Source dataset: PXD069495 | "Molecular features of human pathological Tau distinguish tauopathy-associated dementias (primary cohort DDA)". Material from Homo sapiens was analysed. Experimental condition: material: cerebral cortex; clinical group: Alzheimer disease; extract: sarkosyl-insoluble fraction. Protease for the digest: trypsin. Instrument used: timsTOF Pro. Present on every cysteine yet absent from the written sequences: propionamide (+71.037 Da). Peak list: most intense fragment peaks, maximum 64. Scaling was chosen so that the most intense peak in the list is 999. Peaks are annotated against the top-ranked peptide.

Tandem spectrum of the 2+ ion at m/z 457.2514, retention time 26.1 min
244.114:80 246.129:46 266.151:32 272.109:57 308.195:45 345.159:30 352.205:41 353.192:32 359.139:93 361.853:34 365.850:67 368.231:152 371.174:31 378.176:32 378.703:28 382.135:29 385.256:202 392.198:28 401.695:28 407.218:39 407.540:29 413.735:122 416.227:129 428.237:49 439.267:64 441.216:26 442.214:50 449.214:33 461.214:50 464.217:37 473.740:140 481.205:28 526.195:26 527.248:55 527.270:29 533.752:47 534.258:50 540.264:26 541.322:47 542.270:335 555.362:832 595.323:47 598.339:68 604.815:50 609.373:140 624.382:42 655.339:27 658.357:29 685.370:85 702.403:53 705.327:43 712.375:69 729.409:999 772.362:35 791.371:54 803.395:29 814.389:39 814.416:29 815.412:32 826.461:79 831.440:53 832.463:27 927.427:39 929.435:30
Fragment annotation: 244.114: internal-PC-CO | 272.109: internal-PC | 345.159: internal-CVA | 359.139: b3 | 368.231: y3-NH3 | 371.174: internal-PCV | 385.256: y3 | 413.735: y7++ | 439.267: y4-NH3 | 442.214: internal-PCVA | 555.362: y5 | 712.375: y6-NH3 | 729.409: y6 | 826.461: y7
Ranking:
  SPCVAPLR (95%)
Formula: C39H68N12O11S
Precursor mass error: +3.4 ppm
Intensity explained: 53%
Backbone bonds with an ion: 4 of 7
Source protein: Kelch repeat and BTB domain-containing protein 11 (KBTBD11, O94819)
Residues: 535-542
Observed mass: 912.488 Da
Peptide ends: one end was not made by the enzyme
Residues whose order the peaks leave open: V4-A5, P6-R8